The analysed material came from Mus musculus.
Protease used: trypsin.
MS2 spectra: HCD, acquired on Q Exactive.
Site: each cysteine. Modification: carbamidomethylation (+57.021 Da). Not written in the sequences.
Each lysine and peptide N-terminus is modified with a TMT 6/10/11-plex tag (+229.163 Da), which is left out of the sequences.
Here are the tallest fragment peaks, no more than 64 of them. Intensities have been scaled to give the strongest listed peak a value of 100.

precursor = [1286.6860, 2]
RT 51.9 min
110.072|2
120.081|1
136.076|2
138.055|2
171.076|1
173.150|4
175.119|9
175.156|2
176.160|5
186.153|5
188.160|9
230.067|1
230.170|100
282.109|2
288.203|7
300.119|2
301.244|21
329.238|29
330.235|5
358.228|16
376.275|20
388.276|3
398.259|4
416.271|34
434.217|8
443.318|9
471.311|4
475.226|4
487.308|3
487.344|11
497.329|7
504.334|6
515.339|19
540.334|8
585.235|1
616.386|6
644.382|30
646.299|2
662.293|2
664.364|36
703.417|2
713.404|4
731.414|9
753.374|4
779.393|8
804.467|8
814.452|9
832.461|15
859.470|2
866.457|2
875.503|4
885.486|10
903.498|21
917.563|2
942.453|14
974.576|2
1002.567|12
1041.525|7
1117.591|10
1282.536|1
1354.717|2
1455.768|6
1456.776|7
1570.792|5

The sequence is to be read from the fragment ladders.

The 2+ precursor at m/z 1286.6860 corresponds to a neutral mass of 2571.357 Da.

y series from the C-terminal end, starting value H2O + H+ (19.018):
y1 376.275: +357.257 = K(+229.16)
y2 504.334: +128.059 = Q
y3 664.364: +160.030 = C(+57.02)
y4 779.393: +115.029 = D
y5 942.453: +163.060 = Y
y6 1041.525: +99.072 = V
y? 1354.717: +313.192 = an open gap
y? 1455.768: +101.051 = T
y? 1570.792: +115.024 = possibly D
From the last y ion to the whole peptide (MH+): 1001.57 = an open gap

With a proton (1.007) as the starting point, the b ladder from the N-terminus reads:
b1 329.238: +328.231 = V with the terminal +229.16
b2 416.271: +87.033 = S
b3 515.339: +99.068 = V
b4 644.382: +129.043 = E
b5 731.414: +87.032 = S
b6 832.461: +101.047 = T
b7 903.498: +71.037 = A
b8 1002.567: +99.069 = V
b9 1117.591: +115.024 = possibly D

Partial sequence: VSVESTAV<gap 115.024>T<gap 313.192>VYDCQK.

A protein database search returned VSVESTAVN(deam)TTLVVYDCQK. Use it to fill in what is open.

N(deam) accounts for the 115.024 gap (calc. 115.027).
TLV accounts for the 313.192 gap (calc. 313.200).
The peptide's calculated mass is 2571.351 Da.

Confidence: almost certain, 99%
Peak assignments: 136.076 = Y immonium; 230.170 = cleaved tag; 301.244 = a(1); 329.238 = b(1); 376.275 = y(1); 388.276 = a(2); 398.259 = b(2)-H2O; 416.271 = b(2); 487.308 = y(2)-NH3; 487.344 = a(3); 497.329 = b(3)-H2O; 504.334 = y(2); 515.339 = b(3); 616.386 = a(4); 644.382 = b(4); 664.364 = y(3); 703.417 = a(5); 713.404 = b(5)-H2O; 731.414 = b(5); 779.393 = y(4); 804.467 = a(6); 814.452 = b(6)-H2O; 832.461 = b(6); 875.503 = a(7); 885.486 = b(7)-H2O; 903.498 = b(7); 942.453 = y(5); 974.576 = a(8); 1002.567 = b(8); 1041.525 = y(6); 1117.591 = b(9); 1354.717 = y(9); 1455.768 = y(10); 1456.776 = y(10) isotope; 1570.792 = y(11)